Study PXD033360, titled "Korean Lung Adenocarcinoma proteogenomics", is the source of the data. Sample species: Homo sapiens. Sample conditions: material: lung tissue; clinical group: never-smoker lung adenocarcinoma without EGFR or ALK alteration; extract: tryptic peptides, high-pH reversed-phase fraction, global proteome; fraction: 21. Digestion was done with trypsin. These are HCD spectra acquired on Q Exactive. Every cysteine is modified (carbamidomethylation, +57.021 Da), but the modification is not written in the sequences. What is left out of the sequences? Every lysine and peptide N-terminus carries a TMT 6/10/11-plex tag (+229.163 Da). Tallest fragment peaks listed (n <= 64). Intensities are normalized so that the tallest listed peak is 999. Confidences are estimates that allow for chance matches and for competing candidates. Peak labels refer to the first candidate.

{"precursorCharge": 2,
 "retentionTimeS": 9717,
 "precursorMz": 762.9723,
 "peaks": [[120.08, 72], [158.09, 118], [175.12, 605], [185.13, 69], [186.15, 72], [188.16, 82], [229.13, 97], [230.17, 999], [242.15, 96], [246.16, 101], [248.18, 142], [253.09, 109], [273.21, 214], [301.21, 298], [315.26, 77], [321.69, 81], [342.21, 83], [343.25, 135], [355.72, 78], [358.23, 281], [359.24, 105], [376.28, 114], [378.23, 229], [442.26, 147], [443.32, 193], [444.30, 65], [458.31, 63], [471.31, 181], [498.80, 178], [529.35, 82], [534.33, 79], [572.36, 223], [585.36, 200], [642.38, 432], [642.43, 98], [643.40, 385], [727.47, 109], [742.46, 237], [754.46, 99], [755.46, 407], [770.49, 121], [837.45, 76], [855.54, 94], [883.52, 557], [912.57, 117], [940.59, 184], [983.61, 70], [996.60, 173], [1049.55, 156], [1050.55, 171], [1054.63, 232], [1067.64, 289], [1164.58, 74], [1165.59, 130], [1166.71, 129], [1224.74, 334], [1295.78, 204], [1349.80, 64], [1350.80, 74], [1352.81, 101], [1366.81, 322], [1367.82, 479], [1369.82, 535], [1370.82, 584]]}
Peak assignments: 158.09 y1-NH3, 175.12 y1, 185.13 int LA, 229.13 y2-NH3, 230.17 cleaved tag, 242.15 int LQ, 246.16 y2, 273.21 a1, 301.21 b1, 342.21 y3-NH3, 358.23 b2, 359.24 y3, 443.32 a3, 458.31 y4, 471.31 b3, 529.35 y5, 585.36 b4, 642.38 b5, 642.43 y6, 727.47 a6, 754.46 prec-NH3(2+), 755.46 b6, 770.49 y7, 883.52 b7, 940.59 y9, 996.60 b8, 1054.63 y10, 1067.64 b9, 1166.71 b10, 1224.74 y12
Top hit: AGLNGLQLAVLAR, 99%
Modified residues: only the fixed ones; Precursor mass error: -3.3 ppm; Intensity explained: 55%; Cleavages seen: 12 of 12; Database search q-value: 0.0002; Source protein: ATPase WRNIP1 (WRNIP1, Q96S55); Location: 442-454; Measured neutral mass: 1523.930 Da; Order not fixed by the main ion series: none
Apparently also in the isolation window: ITQAVLGAHDGGVFGLCALR [z=3] - 444.30 b2, 572.36 b3, 643.40 b4, 742.46 b5, 912.57 b7, 983.61 b8, 1049.55 y10, 1164.58 y11